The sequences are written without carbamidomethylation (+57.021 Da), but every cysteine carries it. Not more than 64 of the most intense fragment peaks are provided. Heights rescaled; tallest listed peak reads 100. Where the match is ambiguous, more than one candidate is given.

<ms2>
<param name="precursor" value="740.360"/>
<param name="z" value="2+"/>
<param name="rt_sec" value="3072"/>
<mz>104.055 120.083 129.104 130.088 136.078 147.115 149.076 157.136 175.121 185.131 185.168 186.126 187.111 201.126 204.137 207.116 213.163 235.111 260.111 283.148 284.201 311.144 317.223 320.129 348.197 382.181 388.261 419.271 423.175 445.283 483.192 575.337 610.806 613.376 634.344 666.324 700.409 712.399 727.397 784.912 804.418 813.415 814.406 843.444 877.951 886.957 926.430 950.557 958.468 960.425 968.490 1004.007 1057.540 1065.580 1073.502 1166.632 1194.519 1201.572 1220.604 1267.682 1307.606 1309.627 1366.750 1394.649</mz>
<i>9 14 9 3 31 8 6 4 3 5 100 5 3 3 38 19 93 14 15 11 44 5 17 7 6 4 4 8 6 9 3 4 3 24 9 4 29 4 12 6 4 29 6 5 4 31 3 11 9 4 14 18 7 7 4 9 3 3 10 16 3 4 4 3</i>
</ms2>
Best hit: MQYVDMHTWLR (0.90)
Modifications: none | Elemental formula: C66H98N18O17S2 | Share of listed intensity explained: 14% | Cleavages seen: 7 of 10 | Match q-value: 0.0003 | Source protein: asparagine synthase (glutamine-hydrolyzing) (asnB, A0A1D2LRT6) | Location: 468-478 | Organism: Brochothrix thermosphacta | Observed mass: 1478.705 Da
Fragment assignments: 104.055 is imm. M | 136.078 is imm. Y | 175.121 is y1 | 260.111 is b2 | 423.175 is b3 | 575.337 is y4 | 610.806 is y9^2+ | 666.324 is y10-NH3^2+ | 712.399 is y5 | 843.444 is y6 | 958.468 is y7 | 1057.540 is y8 | 1220.604 is y9

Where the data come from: Experimental condition: material: bacterial cells; medium: meat simulation medium; time: exponential growth phase. Enzyme used for proteolysis: trypsin. The fragmentation method was HCD, and the measurements were made on Q Exactive HF-X.